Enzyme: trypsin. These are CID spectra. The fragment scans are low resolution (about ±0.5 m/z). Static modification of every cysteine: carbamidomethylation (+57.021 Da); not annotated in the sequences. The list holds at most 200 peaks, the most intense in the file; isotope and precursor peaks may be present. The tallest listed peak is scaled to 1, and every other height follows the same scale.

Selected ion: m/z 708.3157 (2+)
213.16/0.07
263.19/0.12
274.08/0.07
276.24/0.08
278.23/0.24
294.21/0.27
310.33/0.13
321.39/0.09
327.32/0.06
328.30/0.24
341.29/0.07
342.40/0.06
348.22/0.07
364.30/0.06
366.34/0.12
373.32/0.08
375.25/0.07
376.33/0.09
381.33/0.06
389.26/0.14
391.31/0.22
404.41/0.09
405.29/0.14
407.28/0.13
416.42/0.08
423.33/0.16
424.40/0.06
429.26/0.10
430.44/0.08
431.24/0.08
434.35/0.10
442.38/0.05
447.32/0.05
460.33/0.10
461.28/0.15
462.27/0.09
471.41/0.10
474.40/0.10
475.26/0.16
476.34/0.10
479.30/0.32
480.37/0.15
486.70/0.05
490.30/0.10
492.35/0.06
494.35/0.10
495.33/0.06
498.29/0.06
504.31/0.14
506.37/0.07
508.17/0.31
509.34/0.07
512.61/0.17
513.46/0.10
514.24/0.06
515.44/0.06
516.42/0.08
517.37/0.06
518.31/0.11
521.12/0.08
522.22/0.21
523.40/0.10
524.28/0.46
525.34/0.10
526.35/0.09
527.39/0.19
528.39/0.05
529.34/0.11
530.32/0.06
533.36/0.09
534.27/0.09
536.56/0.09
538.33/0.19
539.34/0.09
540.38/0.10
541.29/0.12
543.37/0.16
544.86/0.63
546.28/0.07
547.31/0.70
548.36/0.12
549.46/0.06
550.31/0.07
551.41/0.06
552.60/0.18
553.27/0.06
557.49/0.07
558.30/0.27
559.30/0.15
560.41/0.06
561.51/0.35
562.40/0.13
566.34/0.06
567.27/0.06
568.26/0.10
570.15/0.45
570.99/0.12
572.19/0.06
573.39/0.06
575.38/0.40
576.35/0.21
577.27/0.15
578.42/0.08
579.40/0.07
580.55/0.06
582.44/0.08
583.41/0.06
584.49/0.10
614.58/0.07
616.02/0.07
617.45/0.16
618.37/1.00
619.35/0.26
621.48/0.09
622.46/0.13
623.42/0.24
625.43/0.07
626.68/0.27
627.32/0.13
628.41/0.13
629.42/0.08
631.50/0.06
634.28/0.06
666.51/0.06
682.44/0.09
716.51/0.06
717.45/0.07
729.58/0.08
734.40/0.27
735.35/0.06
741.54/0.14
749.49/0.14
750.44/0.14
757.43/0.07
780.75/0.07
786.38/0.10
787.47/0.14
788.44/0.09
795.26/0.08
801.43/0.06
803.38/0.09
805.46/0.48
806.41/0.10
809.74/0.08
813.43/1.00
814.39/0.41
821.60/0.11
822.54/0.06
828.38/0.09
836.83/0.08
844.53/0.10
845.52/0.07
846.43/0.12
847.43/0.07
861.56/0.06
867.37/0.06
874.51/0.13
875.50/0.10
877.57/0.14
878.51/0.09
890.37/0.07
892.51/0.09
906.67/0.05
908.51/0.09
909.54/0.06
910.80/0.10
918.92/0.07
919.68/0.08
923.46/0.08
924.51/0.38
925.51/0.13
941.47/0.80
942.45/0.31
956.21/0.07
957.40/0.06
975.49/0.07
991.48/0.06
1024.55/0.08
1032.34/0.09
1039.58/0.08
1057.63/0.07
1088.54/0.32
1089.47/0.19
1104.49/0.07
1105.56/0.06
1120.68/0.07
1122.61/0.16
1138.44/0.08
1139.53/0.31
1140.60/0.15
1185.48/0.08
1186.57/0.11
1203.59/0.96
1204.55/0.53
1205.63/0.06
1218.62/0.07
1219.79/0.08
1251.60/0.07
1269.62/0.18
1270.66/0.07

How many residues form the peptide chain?
The peptide has 12 residues.

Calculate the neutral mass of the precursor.
1414.617 Da, obtained as 2 × (m/z − 1.00728).

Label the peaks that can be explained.
y2 +M[Oxidation]K (294.21); y3 +E (423.33); y4 +T (524.28); y6 +AS (682.44); y7 +M (813.43); y7²⁺ (407.28); y8 +Q (941.47); y8²⁺ (471.41); y9 +M[Oxidation] (1088.54); y9²⁺ (544.86); y10 +D (1203.59); b2 +VL (213.16); b3 +D (328.30); b4 +M[Oxidation] (475.26); b6 +QM (734.40); b7 +A (805.46); b8 +S (892.51); b10 +TE (1122.61); b11 +M[Oxidation] (1269.62); y2-H2O (276.24); y3-H2O (405.29); y8-H2O (923.46); b3-H2O (310.33); b6-NH3 (717.45); b7-H2O (787.47); b9-H2O (975.49); b10-H2O (1104.49); b11-H2O (1251.60); a4 (447.32); a5 (575.38); y3 iso1 (424.40); y4 iso1 (525.34); b6 iso1 (735.35); b7 iso1 (806.41); y7 iso1 (814.39); y8 iso1 (942.45); y9 iso1 (1089.47); y10 iso1 (1204.55); b11 iso1 (1270.66)

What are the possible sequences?
VLDM[Oxidation]QMASTEM[Oxidation]K [confident]

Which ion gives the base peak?
m/z 813.43 is y7: the last 7 residues (MASTEMK), charge 1+.

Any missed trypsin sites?
Zero missed sites.